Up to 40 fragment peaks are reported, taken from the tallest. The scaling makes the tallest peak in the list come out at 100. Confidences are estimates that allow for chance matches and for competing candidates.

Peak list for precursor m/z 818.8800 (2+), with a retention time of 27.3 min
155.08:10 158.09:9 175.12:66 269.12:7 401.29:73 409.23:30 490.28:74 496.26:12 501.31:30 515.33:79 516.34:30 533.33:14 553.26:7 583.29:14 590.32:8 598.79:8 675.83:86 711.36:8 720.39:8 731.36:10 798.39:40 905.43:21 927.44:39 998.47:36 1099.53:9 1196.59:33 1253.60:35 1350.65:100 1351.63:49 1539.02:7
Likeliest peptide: ASQPGPTAESQSSPHR
Reliability: fairly high
Lower-ranked matches: none found
Monoisotopic mass: 1635.7601 Da
Intensity explained: 58%
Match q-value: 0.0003
Precursor neutral mass: 1635.745 Da
Peak annotations:
155.08 10 PG internal
158.09 9 y1-NH3+
175.12 66 y1+
269.12 7 b3-H2O+
401.29 73 none
409.23 30 y3+
490.28 74 none
496.26 12 y4+
501.31 30 none
515.33 79 none
516.34 30 none
533.33 14 none
553.26 7 none
583.29 14 y5+
590.32 8 none
598.79 8 y11++
675.83 86 y13++
711.36 8 y6+
720.39 8 none
731.36 10 y14-NH3++
798.39 40 y7+
905.43 21 none
927.44 39 y8+
998.47 36 y9+
1099.53 9 y10+
1196.59 33 y11+
1253.60 35 y12+
1350.65 100 y13+
1351.63 49 none
1539.02 7 none

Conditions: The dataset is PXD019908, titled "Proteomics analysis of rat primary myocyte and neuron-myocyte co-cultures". In terms of species, the sample is from Rattus norvegicus. The peptides result from digestion with trypsin. MS/MS acquired on Q Exactive.